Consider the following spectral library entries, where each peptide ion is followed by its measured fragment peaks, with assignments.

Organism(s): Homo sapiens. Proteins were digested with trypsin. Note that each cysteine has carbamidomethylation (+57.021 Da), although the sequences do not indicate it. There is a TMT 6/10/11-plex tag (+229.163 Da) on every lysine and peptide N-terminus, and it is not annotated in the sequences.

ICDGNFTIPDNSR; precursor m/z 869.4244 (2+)
100.111 5
112.087 5 = immonium R-NH3
120.081 9 = immonium F
124.296 4
158.092 6 = y1-NH3+
161.183 4
175.119 27 = y1+
176.160 7
193.468 5
213.087 6 = internal-PD
218.292 4
225.031 6
230.170 100 = tag ion
253.109 4
262.152 8 = y2+
315.261 32 = a1+
320.969 4
343.254 29 = b1+
359.166 9 = y3-NH3+
376.194 89 = y3+
475.289 5 = a2+
503.282 5 = b2+
570.264 5 = y5-H2O+
571.246 20 = y5-NH3+
588.271 28 = y5+
618.310 36 = b3+
701.358 5 = y6+
789.377 27 = b5+
936.435 7 = b6+
994.469 10
1019.484 7 = b7-H2O+
1037.479 17 = b7+
1103.510 5 = y10-NH3+
1120.534 18 = y10+
1121.542 41
1151.575 9
1236.573 6
1396.575 21
1580.748 7
1581.714 25
1583.745 9
Confidence: 99%

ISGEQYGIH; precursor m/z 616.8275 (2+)
103.483 2
110.072 94 = immonium H
120.082 3
136.076 31 = immonium Y
150.332 2
155.081 4
156.077 100 = y1+
174.387 2
175.119 4
176.161 2
211.119 2
226.119 8
230.170 30 = tag ion
315.260 4 = a1+
326.182 3 = y3+
339.207 2
343.252 13 = b1+
376.276 3
430.289 7 = b2+
453.564 2
466.152 2
487.307 8 = b3+
505.320 4
537.268 2
539.916 2
565.221 2
585.249 2
588.353 8
631.240 2
633.378 7
675.421 3
716.410 5 = a5+
744.409 34 = b5+
807.040 2
879.476 10 = a6+
887.507 3
888.505 7
907.476 13 = b6+
964.493 29 = b7+
1049.570 4
Confidence: 99%

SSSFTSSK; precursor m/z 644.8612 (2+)
115.273 5
118.300 6
147.470 5
230.170 100 = tag ion
288.895 5
317.202 20 = b1+
325.879 5
376.277 10 = y1+
404.234 6 = b2+
463.311 10 = y2+
491.269 11 = b3+
514.806 7
550.341 9 = y3+
616.015 6
638.330 10 = b4+
651.380 7 = y4+
798.447 7 = y5+
885.481 8 = y6+
1059.546 8
1120.234 6
1130.585 7
1131.597 28
1133.601 25
1196.594 6
1220.265 7
Confidence: 99%

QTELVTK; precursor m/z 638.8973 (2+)
158.092 2
173.150 9
175.119 5
175.156 4
186.153 5
188.160 8
229.166 2
230.170 100 = tag ion
231.098 5 = internal-TE
247.196 6
313.244 1
315.260 3
320.196 1
330.234 24 = a1+
343.254 3
344.182 5 = internal-TEL
358.229 39 = b1+
376.276 33 = y1+
415.248 4
430.286 2
431.288 5
433.297 1
441.264 2 = b2-H2O+
459.274 15 = b2+
473.328 2
477.324 43 = y2+
544.293 3
550.317 1
560.325 9 = a3+
570.307 3 = b3-H2O+
570.383 4
576.392 25 = y3+
588.320 45 = b3+
616.885 7
673.407 7 = a4+
683.394 1 = b4-H2O+
686.410 2
689.475 19 = y4+
700.407 2
701.403 47 = b4+
706.373 2
770.453 1
772.479 5 = a5+
787.460 2
800.472 33 = b5+
818.518 12 = y5+
857.508 4
873.528 2 = a6+
875.545 2
883.515 3 = b6-H2O+
901.525 11 = b6+
919.562 30 = y6+
933.482 2
934.488 4
1029.618 2
1030.596 3
1047.618 9
1074.623 2
1077.642 1
1100.652 2
1101.637 6
1104.649 5
1118.656 22
1258.773 7
Confidence: 99%